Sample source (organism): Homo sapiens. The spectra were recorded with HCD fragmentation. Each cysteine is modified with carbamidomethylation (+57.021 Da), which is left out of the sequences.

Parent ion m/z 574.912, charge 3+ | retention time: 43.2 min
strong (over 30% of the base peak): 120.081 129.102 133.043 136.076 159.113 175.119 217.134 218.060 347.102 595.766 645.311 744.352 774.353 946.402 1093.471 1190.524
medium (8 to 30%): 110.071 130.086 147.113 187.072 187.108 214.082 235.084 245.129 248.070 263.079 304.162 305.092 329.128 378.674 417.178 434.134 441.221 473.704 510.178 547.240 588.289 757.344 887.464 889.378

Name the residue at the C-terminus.
Arginine, i.e. R.

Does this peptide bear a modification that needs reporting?
Nope.

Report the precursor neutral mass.
1721.714 Da; that is (m/z − 1.00728) times 3.

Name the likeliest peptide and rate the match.
VSCGEPFGDEGFHER (confidence 0.99)

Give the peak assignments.
y_1 175.119, y_2 304.162, y_3 441.221, y_4 588.289, y_5 645.311, y_6 774.353, y_7 889.378, y_8 946.402, y_8++ 473.704, y_9 1093.471, y_9++ 547.240, y_10 1190.524, y_10++ 595.766, b_2 187.108, y_6-H2O++ 378.674, b_3-H2O 329.128, a_2 159.113, int(GE) 187.072, int(PF-CO) 217.134, int(CG) 218.060, int(PF) 245.129, int(SC) 248.070, int(SCG) 305.092, int(CGE) 347.102, int(PFGD) 417.178, int(SCGE) 434.134, imm. H 110.071, imm. F 120.081, imm. C(cam) 133.043

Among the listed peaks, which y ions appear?
y1, y2, y3, y4, y5, y6, y7, y8, y9 and y10.

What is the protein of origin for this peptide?
Transforming growth factor beta-1-induced transcript 1 protein (TGFB1I1, O43294), residues 314 to 328.

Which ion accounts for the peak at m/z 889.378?
The peak at m/z 889.378 is assigned to y_7, which represents the last 7 residues (DEGFHER), charge 1+.

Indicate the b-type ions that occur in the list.
b2.